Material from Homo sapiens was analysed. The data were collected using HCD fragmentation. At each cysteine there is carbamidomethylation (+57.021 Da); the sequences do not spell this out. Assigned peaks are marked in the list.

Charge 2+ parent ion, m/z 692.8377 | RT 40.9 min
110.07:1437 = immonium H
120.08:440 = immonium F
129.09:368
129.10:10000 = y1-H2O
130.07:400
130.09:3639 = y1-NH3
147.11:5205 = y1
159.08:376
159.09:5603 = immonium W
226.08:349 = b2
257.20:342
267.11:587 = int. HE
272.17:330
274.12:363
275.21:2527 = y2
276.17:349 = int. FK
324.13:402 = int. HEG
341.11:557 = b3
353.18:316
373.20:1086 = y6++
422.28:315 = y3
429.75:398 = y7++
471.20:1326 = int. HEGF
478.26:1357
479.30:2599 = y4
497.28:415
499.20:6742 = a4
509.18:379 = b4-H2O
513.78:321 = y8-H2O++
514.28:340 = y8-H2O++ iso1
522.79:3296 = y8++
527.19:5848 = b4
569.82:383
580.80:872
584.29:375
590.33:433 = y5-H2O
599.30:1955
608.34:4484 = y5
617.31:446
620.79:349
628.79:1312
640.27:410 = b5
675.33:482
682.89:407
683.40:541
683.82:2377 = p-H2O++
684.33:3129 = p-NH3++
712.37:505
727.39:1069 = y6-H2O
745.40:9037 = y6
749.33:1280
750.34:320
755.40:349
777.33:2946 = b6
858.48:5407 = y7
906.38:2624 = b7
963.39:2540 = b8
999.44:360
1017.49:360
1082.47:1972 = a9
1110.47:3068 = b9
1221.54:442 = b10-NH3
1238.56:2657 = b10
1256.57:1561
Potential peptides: {"(pyro)-QNDWLHEGFKK": "99%"}
Mods: cyclisation to pyroglutamate on the N-terminus | Elemental formula: C64H89N17O18 | Monoisotopic mass: 1383.6571 Da | Intensity explained: 86% | Protein: Guanylate-binding protein 6 (GBP6, Q6ZN66) | Species: Homo sapiens | Precursor neutral mass: 1383.661 Da | Order not shown by the fragments: Q1-N2